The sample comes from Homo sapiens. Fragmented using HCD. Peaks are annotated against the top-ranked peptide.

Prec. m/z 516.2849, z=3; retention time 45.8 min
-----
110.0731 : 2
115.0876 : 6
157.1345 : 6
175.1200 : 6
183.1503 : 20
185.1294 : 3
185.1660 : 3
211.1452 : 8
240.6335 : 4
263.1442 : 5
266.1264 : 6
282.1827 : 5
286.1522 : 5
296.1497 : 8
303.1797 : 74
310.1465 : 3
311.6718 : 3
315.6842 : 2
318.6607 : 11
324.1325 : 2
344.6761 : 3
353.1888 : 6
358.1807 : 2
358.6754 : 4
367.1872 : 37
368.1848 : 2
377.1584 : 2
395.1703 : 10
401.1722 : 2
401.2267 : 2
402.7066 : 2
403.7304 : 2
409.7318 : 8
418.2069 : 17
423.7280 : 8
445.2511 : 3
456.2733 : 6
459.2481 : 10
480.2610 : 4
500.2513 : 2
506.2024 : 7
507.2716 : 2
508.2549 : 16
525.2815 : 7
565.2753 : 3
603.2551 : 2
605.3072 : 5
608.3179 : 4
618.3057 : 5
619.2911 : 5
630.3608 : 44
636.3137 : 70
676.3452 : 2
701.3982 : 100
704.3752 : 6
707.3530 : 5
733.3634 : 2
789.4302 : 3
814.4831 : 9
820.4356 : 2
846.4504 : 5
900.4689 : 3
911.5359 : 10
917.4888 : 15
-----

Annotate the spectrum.
175.12 y1 +R; 303.18 y2 +Q; 418.21 y3 +D; 630.36 y5 +IV; 315.68 y5++; 701.40 y6 +A; 814.48 y7 +L; 911.54 y8 +P; 456.27 y8++; 266.13 b3 +AGH; 395.17 b4 +E; 508.25 b5 +L; 636.31 b6 +Q; 318.66 b6++; 733.36 b7 +P; 367.19 b7++; 846.45 b8 +L; 423.73 b8++; 917.49 b9 +A; 459.25 b9++; 286.15 y2-NH3; 500.25 y4-NH3; 377.16 b4-H2O; 618.31 b6-H2O; 619.29 b6-NH3; 310.15 b6-NH3++; 358.18 b7-H2O++; 358.68 b7-NH3++; 900.47 b9-NH3; 480.26 a5; 608.32 a6; 157.13 int LA-CO; 183.15 int PL-CO; 185.13 int LA; 211.15 int PL; 282.18 int PLA; 324.13 int GHE; 110.07 imm. H

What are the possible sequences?
AGHELQPLAIVDQR - 99%

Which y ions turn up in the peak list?
y1, y2, y3, y5, y6, y7 and y8.

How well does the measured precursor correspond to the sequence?
Error in ppm: +4.2 (calculated m/z 516.2827).

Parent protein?
Gap junction alpha-1 protein (GJA1, P17302), residues 349 to 362.